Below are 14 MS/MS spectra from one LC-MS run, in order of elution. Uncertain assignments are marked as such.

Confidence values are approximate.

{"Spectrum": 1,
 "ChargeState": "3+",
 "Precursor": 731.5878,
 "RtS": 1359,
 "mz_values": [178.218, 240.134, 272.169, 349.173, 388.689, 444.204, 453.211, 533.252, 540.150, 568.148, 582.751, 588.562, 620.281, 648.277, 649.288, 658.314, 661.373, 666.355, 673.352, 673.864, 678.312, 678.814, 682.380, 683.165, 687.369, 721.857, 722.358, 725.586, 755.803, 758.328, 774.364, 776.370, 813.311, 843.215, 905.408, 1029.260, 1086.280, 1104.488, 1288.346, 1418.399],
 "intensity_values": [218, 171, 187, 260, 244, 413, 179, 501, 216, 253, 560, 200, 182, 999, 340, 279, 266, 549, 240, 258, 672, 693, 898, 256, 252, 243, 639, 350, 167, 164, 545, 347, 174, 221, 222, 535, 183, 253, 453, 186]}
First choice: C(pyrocam)DGDHDC(cam)ADGSDEKDC(cam)TPR - likely, 70%
Ion assignments: y5 = 648.28 | y10^2 = 582.75 | b9 = 1029.26 | y4 = 533.25 | b12 = 1288.35 | y7-H2O^2 = 444.20 | parent-H2O^3 = 725.59 | y6 = 776.37 | b6 = 683.17 | b5 = 568.15 | y6^2 = 388.69 | y7 = 905.41 | b7 = 843.22 | a5 = 540.15 | y2 = 272.17 | b10 = 1086.28 | y7^2 = 453.21 | y14^2 = 813.31 | y13^2 = 755.80

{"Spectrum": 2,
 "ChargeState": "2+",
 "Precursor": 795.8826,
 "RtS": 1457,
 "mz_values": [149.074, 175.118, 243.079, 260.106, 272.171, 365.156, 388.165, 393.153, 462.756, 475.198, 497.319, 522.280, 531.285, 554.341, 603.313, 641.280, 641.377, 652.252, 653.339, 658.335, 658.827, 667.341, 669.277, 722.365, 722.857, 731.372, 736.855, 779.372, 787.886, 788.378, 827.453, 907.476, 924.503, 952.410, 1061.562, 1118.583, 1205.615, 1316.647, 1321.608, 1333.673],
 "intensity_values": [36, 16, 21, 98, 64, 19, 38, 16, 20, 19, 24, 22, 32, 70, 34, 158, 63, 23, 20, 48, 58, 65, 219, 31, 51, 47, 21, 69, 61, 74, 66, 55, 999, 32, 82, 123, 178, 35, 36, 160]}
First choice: no reliable match

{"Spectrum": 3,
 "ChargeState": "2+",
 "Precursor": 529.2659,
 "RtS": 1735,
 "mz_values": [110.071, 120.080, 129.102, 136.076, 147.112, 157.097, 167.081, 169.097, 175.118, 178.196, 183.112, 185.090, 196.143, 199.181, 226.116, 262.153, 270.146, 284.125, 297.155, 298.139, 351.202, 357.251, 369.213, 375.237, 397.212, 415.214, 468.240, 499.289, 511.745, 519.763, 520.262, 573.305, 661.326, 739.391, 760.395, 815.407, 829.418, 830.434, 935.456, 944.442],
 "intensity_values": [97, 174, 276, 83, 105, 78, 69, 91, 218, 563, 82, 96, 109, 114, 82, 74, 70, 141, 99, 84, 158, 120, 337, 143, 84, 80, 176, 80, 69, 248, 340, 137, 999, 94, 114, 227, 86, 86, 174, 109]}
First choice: LN(-nh3)SVGNDLSR - likely, 75%
Ion assignments: y6 = 661.33 | parent-H2O^2 = 520.26 | a4 = 369.21 | y1 = 175.12 | y3 = 375.24 | int. N(-nh3)SV = 284.13 | y7 = 760.40 | y9 = 944.44 | y8-H2O = 829.42 | b3 = 298.14 | b4 = 397.21 | a2 = 183.11 | y8-H2O^2 = 415.21 | y2 = 262.15 | a3 = 270.15

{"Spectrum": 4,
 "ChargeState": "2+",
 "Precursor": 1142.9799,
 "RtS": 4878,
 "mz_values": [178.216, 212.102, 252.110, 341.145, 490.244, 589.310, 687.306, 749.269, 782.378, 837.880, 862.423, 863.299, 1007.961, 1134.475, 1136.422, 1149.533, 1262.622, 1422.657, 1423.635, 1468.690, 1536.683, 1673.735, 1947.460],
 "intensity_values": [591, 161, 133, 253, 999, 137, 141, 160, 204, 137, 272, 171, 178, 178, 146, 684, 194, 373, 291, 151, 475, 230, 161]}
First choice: C(cam)QPN(-nh3)EHNC(cam)LGTELC(cam)VPMSR - unlikely, 25% or C(cam)Q(-nh3)PNEHNC(cam)LGTELC(cam)VPMSR - unlikely, 15%
Ion assignments, taking the likeliest candidate: y4 = 490.24 | y10 = 1149.53 | y13 = 1536.68 | y12 = 1422.66 | y7 = 862.42 | y14 = 1673.74 | y11 = 1262.62 | parent-NH3^2 = 1134.48 | b7 = 863.30 | b6 = 749.27 | b9 = 1136.42 | y5 = 589.31 | int. HN = 252.11

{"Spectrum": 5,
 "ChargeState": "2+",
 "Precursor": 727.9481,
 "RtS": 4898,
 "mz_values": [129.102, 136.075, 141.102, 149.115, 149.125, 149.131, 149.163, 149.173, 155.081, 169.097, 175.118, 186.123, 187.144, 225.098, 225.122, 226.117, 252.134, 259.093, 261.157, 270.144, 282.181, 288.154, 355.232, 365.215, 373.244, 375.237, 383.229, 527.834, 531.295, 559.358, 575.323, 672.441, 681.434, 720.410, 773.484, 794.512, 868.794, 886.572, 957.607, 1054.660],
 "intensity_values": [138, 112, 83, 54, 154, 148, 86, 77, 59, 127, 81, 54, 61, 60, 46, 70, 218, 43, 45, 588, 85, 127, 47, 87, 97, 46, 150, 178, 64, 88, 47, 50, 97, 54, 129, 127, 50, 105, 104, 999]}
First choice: VSTLPAITLK(cam)LGGK - likely, 70%
Ion assignments: y10 = 1054.66 | b3-H2O = 270.14 | y10^2 = 527.83 | b4-H2O = 383.23 | y1-H2O = 129.10 | y7 = 773.48 | b2-H2O = 169.10 | b3 = 288.15 | y8 = 886.57 | y9 = 957.61 | y5 = 559.36 | int. LPA = 282.18 | y2-H2O = 186.12 | y6 = 672.44 | y3 = 261.16

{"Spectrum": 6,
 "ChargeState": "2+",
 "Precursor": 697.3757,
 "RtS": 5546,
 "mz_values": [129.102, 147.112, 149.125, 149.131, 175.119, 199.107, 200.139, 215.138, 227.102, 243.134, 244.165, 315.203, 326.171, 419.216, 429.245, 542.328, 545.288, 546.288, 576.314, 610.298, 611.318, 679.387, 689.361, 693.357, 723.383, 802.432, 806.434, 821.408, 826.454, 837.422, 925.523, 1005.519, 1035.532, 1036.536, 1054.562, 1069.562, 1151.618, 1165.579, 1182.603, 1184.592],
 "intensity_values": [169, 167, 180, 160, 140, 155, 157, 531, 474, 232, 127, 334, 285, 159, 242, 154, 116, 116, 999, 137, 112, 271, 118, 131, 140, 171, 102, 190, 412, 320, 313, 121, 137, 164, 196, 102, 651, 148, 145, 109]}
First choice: LEPEVFHLNPAK - confident, 99%
Modifications: none
Formula: C65H100N16O18
Calculated mass: 1392.7402 Da
Bonds covered: 9 of 11
Residues the ladder does not order: L1-E2, P10-A11
Ion assignments: y10^2 = 576.31 | y10 = 1151.62 | a2 = 215.14 | int. EP = 227.10 | y7 = 826.45 | y3 = 315.20 | y8 = 925.52 | int. PEV = 326.17 | y6 = 679.39 | y4 = 429.25 | b2 = 243.13 | y9 = 1054.56 | y1-H2O = 129.10 | y1 = 147.11 | y2-H2O = 200.14 | int. EP-CO = 199.11 | y5 = 542.33 | int. PEVFHL = 723.38 | int. PEVFH = 610.30

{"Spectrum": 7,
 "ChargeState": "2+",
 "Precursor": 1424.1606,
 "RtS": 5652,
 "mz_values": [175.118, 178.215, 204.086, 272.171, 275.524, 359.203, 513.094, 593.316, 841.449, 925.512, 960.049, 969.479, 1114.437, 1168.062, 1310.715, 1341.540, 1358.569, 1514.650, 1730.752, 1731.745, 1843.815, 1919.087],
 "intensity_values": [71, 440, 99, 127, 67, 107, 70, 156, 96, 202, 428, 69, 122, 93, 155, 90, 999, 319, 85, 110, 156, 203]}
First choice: IQSNVEGLYLTDGVPFSC(cam)C(cam)NPHSPR - probable, 90%
Modifications: carbamidomethylation on C18 and carbamidomethylation on C19
Formula: C122H187N35O40S2
Calculated mass: 2846.3116 Da
Bonds covered: 10 of 24
Residues the ladder does not order: I1-L8, T11-D12, G13-V14, P15-F16, S17-N20, P21-H22
Ion assignments: y11 = 1358.57 | y13 = 1514.65 | y5 = 593.32 | y16 = 1843.82 | y2 = 272.17 | y9 = 1114.44 | y15 iso1 = 1731.75 | y3 = 359.20 | b8 = 841.45 | y11-NH3 = 1341.54 | y15 = 1730.75 | y1 = 175.12

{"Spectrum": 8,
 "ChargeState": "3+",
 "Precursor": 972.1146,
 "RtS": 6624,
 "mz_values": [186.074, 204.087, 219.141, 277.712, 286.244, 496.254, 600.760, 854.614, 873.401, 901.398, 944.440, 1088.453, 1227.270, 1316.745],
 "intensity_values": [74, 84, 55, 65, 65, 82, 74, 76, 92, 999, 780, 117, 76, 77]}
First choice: SAHPGSLGKGSGGPGC(cam)PQEAHADGSWPPSK at M+1 - possible, 60%
Ion assignments: y9 = 944.44 | y8 = 873.40

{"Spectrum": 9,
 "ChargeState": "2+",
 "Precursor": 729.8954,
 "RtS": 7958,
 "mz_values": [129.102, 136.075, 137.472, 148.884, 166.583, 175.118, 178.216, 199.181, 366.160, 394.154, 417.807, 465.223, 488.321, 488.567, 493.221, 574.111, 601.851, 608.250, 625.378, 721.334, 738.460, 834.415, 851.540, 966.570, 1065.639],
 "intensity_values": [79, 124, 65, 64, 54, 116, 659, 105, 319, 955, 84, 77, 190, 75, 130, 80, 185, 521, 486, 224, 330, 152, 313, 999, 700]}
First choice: C(pyrocam)LHVDLLHSILR - likely, 75%
Ion assignments: y8 = 966.57 | b3 = 394.15 | y9 = 1065.64 | b5 = 608.25 | y5 = 625.38 | y6 = 738.46 | a3 = 366.16 | y7 = 851.54 | b6 = 721.33 | y4 = 488.32 | y10^2 = 601.85 | b7 = 834.42 | b4 = 493.22 | y1 = 175.12 | a4 = 465.22

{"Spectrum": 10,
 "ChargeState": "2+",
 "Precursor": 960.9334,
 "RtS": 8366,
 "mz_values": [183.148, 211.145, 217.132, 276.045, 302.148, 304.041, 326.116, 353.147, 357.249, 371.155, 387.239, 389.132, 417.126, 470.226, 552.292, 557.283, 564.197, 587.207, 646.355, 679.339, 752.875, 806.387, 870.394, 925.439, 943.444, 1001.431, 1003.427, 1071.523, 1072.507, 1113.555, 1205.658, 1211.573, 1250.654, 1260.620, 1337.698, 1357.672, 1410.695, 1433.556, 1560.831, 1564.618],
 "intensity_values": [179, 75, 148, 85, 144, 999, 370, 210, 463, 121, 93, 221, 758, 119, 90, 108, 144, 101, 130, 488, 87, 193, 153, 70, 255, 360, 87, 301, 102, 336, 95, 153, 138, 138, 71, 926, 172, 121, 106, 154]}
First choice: C(pyrocam)C(cam)LFPFGLHC(cam)TGMPIK - probable, 90%
Modifications: cyclised carbamidomethylation on C1, carbamidomethylation on C2 and carbamidomethylation on C10
Calculated mass: 1919.8555 Da
Bonds covered: 9 of 15
Residues the ladder does not order: C1-C2, G7-L8, T11-M13, P14-K16
Ion assignments: b2 = 304.04 | y12 = 1357.67 | b3 = 417.13 | y12^2 = 679.34 | y3 = 357.25 | y10 = 1113.56 | y8 = 943.44 | a3 = 389.13 | y7 = 806.39 | int. PI-CO = 183.15 | b13 = 1564.62 | int. PFG = 302.15 | b4 = 564.20 | y11 = 1260.62 | y6 = 646.36 | y10^2 = 557.28 | int. PFGLH = 552.29 | y13^2 = 752.88 | a2 = 276.05 | int. PI = 211.15 | y8-H2O = 925.44

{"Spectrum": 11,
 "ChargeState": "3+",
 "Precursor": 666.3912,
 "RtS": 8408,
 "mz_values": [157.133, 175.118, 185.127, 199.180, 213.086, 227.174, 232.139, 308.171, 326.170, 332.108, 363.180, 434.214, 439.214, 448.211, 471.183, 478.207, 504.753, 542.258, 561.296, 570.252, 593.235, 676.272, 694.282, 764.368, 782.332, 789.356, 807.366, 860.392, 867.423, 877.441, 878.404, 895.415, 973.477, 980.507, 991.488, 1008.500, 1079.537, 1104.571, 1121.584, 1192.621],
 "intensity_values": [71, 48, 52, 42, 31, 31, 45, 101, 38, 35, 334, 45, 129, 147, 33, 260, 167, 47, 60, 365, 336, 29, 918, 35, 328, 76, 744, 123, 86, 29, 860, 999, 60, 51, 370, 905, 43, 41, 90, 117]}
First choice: no peptide assigned

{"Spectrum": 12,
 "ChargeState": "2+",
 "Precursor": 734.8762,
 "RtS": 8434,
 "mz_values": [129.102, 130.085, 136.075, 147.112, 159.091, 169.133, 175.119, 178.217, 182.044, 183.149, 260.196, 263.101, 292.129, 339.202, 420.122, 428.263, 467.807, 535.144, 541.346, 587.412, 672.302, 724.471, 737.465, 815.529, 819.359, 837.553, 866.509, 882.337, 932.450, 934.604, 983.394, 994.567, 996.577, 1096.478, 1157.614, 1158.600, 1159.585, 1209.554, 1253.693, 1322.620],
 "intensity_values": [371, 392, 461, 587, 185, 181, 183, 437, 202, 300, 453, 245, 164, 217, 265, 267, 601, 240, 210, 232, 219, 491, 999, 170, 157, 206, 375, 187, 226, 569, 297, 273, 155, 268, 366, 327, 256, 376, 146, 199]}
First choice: C(pyrocam)EFDPLHTLLLK - likely, 70%
Ion assignments: y8^2 = 467.81 | y1 = 147.11 | y8 = 934.60 | y6 = 724.47 | y2 = 260.20 | y1-NH3 = 130.09 | b10 = 1209.55 | y1-H2O = 129.10 | b8 = 983.39 | b9 = 1096.48 | b3 = 420.12 | int. FD = 263.10 | b4 = 535.14 | y5 = 587.41 | y7 = 837.55 | b11 = 1322.62 | b7 = 882.34

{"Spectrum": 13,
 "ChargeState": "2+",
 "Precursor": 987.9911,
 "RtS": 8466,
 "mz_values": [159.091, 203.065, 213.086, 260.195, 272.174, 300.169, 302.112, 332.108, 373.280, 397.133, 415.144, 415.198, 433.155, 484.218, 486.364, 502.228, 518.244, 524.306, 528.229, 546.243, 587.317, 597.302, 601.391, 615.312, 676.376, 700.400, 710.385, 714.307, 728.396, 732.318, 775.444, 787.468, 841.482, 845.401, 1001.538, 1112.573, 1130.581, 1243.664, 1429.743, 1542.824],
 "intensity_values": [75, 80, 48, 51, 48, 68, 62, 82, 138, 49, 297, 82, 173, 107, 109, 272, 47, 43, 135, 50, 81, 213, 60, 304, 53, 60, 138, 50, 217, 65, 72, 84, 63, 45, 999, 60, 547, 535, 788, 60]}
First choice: SDETIWLEPEVLFSGPR - confident, 99%
Modifications: none
Formula: C90H135N21O29
Calculated mass: 1973.9735 Da
Bonds covered: 10 of 16
Residues the ladder does not order: S1-D2, P9-E10, L12-G15, P16-R17
Ion assignments: y9 = 1001.54 | y12 = 1429.74 | y10 = 1130.58 | y11 = 1243.66 | b4-H2O = 415.14 | b4 = 433.16 | b5-H2O = 528.23 | b3 = 332.11 | b2 = 203.07 | immonium W = 159.09 | y7 = 775.44 | int. IW = 300.17 | b6 = 732.32 | y13 = 1542.82 | y10-H2O = 1112.57 | y6 = 676.38 | b6-H2O = 714.31 | b5 = 546.24 | y2 = 272.17 | a5 = 518.24 | b7 = 845.40

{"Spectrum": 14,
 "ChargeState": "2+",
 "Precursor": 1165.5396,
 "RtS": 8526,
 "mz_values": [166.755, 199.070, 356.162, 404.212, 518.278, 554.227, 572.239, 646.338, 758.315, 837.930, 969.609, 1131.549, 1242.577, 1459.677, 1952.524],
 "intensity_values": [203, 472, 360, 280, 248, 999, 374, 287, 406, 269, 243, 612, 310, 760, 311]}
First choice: C(pyrocam)IVSEWIAEQGNWQEIQEK - possible, 40%
Ion assignments: b5-H2O = 554.23 | y12 = 1459.68 | y9 = 1131.55 | b6 = 758.32 | b5 = 572.24 | b3 = 356.16 | y10-NH3 = 1242.58 | y5 = 646.34 | y3 = 404.21

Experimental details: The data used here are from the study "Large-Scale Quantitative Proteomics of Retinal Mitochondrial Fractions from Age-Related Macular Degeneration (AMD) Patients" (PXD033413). The origin of the sample is Homo sapiens. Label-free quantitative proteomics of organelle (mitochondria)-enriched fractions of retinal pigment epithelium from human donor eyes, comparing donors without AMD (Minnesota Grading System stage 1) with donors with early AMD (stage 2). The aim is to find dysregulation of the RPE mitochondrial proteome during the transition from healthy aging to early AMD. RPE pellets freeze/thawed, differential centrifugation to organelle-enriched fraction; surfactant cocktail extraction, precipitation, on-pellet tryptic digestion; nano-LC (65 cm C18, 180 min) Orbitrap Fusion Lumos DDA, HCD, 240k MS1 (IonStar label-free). Sample conditions: material: retinal pigment epithelium, organelle-enriched fraction; clinical group: no AMD (Minnesota Grading System stage 1). Cleavage enzyme: trypsin. The peptides were measured on Orbitrap Fusion Lumos.